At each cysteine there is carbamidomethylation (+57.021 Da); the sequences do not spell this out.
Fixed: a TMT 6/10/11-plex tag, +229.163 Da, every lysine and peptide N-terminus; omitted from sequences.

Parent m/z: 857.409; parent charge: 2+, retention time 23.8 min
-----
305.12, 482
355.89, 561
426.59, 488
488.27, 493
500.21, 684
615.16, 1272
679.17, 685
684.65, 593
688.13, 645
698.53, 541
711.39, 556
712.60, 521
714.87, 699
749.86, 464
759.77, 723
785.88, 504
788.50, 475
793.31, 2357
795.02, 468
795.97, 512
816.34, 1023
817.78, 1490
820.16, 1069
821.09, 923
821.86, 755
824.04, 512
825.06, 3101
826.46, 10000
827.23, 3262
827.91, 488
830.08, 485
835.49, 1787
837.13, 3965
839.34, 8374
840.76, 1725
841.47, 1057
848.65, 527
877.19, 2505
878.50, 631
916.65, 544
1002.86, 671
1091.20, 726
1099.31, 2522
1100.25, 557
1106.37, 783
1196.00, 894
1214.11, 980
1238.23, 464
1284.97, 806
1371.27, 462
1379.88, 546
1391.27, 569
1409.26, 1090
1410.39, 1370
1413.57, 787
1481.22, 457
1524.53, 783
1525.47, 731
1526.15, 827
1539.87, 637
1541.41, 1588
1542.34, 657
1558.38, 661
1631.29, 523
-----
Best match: AQADFDSCISSQR (confident)
Modified residues: only the fixed ones
Calculated mass: 1712.7991 Da
Intensity explained: 19%
Backbone bonds with an ion: 4 of 12
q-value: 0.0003
Observed mass: 1712.803 Da
Order not fixed by the main ion series: Q2-A3, F5-D6, S7-R13
Peak labels: [(500.21, "b(3)"), (615.16, "b(4)"), (820.16, "y(7)-NH3"), (837.13, "y(7)"), (877.19, "b(6)"), (1099.31, "y(9)"), (1100.25, "y(9) iso1"), (1106.37, "b(8)-H2O"), (1214.11, "y(10)"), (1413.57, "y(12)")]

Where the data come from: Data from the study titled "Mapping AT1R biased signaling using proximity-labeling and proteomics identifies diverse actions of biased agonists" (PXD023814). The sample under study is from Homo sapiens. The sample: material: cells (streptavidin-enriched proximity-labeled proteins); genotype: doxycycline-inducible AT1R-APEX overexpression; extract: biotin-streptavidin enrichment; method: TMT multiplexed labeling, Orbitrap. Proteolysis: trypsin. Fragmentation method: CID. Expect fragment mass errors of up to 0.5 m/z.